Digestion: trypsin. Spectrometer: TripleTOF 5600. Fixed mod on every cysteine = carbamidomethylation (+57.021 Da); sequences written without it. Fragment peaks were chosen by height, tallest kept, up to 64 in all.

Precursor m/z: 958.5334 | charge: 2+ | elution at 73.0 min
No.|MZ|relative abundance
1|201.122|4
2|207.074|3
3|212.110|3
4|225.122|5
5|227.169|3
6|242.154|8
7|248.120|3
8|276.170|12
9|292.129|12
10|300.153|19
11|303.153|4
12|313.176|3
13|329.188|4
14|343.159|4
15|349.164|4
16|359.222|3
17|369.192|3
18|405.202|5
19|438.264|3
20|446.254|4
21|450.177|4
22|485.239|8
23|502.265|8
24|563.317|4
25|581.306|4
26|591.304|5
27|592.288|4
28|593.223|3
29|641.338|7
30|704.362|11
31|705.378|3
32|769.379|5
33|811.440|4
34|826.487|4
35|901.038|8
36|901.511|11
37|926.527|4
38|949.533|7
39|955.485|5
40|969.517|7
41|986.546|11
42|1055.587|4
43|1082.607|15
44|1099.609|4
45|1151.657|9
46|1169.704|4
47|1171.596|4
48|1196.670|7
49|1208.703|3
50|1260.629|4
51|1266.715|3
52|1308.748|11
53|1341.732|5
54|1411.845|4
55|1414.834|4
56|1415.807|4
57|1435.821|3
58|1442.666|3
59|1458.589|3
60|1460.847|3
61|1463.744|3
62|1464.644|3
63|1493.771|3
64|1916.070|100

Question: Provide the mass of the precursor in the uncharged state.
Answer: M = (m/z − 1.00728) × 2 = 1915.052 Da.

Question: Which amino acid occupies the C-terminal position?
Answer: Arginine, i.e. R.

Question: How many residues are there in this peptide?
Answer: The peptide is 16 residues long.

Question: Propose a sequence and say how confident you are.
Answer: DAIYQLILTVQRPETR
Confidence: 0.99
Not ruled out: none found

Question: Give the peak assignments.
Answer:
  276.170 y2
  300.153 b3
  405.202 y3
  485.239 y4-NH3
  502.265 y4
  641.338 y5-NH3
  704.362 b6
  901.038 y15 2+
  949.533 parent-H2O 2+
  969.517 y8-NH3
  986.546 y8
  1082.607 y9-NH3
  1099.609 y9
  1308.748 y11-NH3
  1435.821 y12-H2O
  1916.070 parent

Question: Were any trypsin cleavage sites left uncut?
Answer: Count: 0.

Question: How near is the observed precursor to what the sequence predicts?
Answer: -0.2 ppm, based on a calculated m/z of 958.5336.

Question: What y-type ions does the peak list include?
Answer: y2, y3, y4, y8, y9 and y15.